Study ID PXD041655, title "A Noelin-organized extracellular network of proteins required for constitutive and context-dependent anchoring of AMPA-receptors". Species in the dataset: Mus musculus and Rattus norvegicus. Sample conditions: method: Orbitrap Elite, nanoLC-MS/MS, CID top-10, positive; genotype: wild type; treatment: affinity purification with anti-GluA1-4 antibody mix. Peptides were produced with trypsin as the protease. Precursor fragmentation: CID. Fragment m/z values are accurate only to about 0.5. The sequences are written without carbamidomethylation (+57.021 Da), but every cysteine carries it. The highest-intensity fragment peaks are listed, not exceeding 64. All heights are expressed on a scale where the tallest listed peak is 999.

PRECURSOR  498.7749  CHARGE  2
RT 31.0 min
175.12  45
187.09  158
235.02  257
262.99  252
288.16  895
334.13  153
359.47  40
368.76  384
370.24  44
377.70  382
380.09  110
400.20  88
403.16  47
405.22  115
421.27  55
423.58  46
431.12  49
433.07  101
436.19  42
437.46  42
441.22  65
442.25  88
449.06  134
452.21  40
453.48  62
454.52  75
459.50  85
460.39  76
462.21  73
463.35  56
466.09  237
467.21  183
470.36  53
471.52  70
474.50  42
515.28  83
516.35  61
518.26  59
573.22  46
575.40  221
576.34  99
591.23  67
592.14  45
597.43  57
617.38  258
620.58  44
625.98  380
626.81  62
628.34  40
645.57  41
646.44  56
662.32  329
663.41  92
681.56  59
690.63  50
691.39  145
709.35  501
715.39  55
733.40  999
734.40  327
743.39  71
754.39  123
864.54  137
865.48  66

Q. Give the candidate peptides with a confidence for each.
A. IEHTIDLR (0.99)

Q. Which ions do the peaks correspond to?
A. 175.12: y1; 288.16: y2; 377.70: y6 2+; 380.09: b3; 403.16: y3; 442.25: y7 2+; 617.38: y5; 691.39: b6-H2O; 709.35: b6; 754.39: y6

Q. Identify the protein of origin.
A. Adenylate cyclase type 8 (Adcy8, P97490, Mus musculus), residues 669 to 676 (shared; other genes: 1).

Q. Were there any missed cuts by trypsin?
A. No.